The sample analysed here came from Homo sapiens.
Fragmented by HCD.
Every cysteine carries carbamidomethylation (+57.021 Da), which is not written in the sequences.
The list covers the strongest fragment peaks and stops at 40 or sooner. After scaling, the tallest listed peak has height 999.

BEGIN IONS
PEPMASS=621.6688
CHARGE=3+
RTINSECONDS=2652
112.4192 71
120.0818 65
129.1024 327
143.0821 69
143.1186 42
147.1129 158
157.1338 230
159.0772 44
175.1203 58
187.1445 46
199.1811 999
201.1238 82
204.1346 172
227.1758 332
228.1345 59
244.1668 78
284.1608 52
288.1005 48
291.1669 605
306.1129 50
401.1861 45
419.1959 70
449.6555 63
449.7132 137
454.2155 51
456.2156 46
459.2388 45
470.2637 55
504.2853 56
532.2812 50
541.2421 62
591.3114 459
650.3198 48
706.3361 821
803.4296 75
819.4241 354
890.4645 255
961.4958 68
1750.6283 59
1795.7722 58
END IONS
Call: IISSMITGVAALDSNVSGK (99%)
Molecular formula: C79H139N21O28S | Bond coverage: 11 of 18 | Protein match: Excitatory amino acid transporter 3 (SLC1A1, P43005) | Species: Homo sapiens | Order not shown by the fragments: S3-M5, I6-G8, S14-V16
Matched peaks: 129.1024 y1-H2O; 143.0821 internal-AA; 147.1129 y1; 159.0772 internal-TG; 199.1811 a2; 201.1238 internal-IS; 204.1346 y2; 227.1758 b2; 228.1345 internal-GVA; 288.1005 internal-SSM-H2O; 291.1669 y3; 306.1129 internal-SSM; 419.1959 internal-ISSM; 504.2853 a5; 532.2812 b5; 591.3114 y6; 706.3361 y7; 803.4296 b8; 819.4241 y8; 890.4645 y9; 961.4958 y10